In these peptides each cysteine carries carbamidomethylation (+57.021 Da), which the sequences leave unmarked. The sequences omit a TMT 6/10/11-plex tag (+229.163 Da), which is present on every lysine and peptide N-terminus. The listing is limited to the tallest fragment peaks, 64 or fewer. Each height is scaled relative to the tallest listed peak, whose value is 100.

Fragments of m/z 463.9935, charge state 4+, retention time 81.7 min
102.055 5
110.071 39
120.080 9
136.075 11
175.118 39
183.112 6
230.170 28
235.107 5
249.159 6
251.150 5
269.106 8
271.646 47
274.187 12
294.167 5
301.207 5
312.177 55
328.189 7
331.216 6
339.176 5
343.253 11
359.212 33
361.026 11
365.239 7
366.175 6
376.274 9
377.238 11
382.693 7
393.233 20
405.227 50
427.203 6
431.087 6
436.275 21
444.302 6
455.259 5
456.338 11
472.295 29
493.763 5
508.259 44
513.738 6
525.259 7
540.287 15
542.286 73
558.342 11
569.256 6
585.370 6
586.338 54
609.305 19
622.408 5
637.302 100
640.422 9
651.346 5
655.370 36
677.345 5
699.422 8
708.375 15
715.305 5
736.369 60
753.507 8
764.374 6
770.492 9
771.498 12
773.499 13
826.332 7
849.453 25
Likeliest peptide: ELNLQDFSHLDHR (confidence 0.99)
Modifications: only the fixed ones | Backbone bonds with an ion: 11 of 12 | Protein match: Capping protein regulator and myosin 1 linker 1 (CARMIL1, A0ABI7YL61) | Protein positions: 193-205 | Species: Felis catus
Fragment annotation: 312.177 is y2; 586.338 is b3; 175.118 is y1; 110.071 is Imm-H; 359.212 is b1; 472.295 is b2; 230.170 is tag ion; 540.287 is y4; 558.342 is a3; 120.080 is Imm-F; 699.422 is b4; 382.693 is y6++; 569.256 is y9-NH3++; 513.738 is y8++; 444.302 is a2; 427.203 is y3; 366.175 is int(HLD); 764.374 is y6; 331.216 is a1; 294.167 is y2-H2O; 677.345 is y5; 339.176 is y5++; 102.055 is Imm-E
Likely interfering peptide: YDEVLHMVR (3+, m/z 464.25): 274.187 is y2; 405.227 is y3; 508.259 is b2; 542.286 is y4; 637.302 is b3; 655.370 is y5; 736.369 is b4; 849.453 is b5

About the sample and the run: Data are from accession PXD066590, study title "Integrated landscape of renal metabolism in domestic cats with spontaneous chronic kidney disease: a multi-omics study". The material is from Felis catus. Protein cleavage by trypsin. MS/MS acquired on Orbitrap Fusion Lumos.